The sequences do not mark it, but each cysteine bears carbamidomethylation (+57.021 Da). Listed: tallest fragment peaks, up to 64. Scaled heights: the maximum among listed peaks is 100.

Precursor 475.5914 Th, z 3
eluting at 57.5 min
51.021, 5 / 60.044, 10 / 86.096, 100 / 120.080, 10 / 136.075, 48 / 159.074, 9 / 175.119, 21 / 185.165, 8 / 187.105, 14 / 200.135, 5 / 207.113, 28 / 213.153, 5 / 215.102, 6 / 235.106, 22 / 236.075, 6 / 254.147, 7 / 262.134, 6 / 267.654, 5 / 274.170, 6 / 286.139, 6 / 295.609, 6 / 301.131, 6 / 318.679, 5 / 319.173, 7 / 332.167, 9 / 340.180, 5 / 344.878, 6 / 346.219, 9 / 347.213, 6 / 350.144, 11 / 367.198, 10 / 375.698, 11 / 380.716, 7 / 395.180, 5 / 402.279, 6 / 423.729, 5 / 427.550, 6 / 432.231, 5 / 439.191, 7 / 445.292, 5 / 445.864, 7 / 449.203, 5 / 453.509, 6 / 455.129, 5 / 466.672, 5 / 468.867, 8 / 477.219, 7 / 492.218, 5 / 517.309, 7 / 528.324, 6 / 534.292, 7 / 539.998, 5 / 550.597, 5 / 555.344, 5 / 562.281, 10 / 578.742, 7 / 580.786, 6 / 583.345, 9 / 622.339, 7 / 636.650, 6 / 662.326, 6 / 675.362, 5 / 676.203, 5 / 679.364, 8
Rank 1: YADVILASM(ox)VK(carb)R
Reliability: 0.90
Competing matches: n/a
PTMs: oxidation on M9 and carbamylation on K11
Elemental formula: C62H105N17O19S
Calculated monoisotopic mass: 1423.7493 Da
Error: +2.1 ppm
Matched intensity: 54%
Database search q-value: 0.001
Protein: ABC transporter (HFX_1477, I3R4M5)
Protein positions: 292-303
Observed mass: 1423.752 Da
Stretches of unproven order: Y1-A2, D3-V4, S8-M9
Explained peaks: [(86.096, "immonium L/I"), (136.075, "immonium Y"), (207.113, "a(2)"), (235.106, "b(2)"), (175.119, "y(1)"), (375.698, "y(6)^2+"), (562.281, "b(5)"), (60.044, "immonium S"), (346.219, "y(2)"), (679.364, "y(5)"), (622.339, "y(11)-H2O^2+"), (534.292, "a(5)"), (662.326, "y(5)-NH3"), (286.139, "int(ADV)"), (528.324, "y(4)-CH4SO"), (215.102, "int(DV)"), (340.180, "y(5)^2+"), (423.729, "y(7)-NH3^2+"), (449.203, "b(4)"), (445.292, "y(3)"), (675.362, "b(6)")]

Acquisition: Species: Haloferax mediterranei ATCC 33500. Recorded for this sample: strain: R-4 (ATCC 33500); material: membrane fraction (detergent micelles); genotype: wild type; treatment: anaerobic with 50 mM nitrate (denitrifying); time: 6 days anaerobic incubation; medium: 20% salt water with 0.5% yeast extract; extract: Triton X-100 solubilised membrane proteins; method: reversed-phase peptide LC, positive ESI QTOF, Auto MS/MS. Proteolytic enzyme: trypsin. Precursor fragmentation: CID.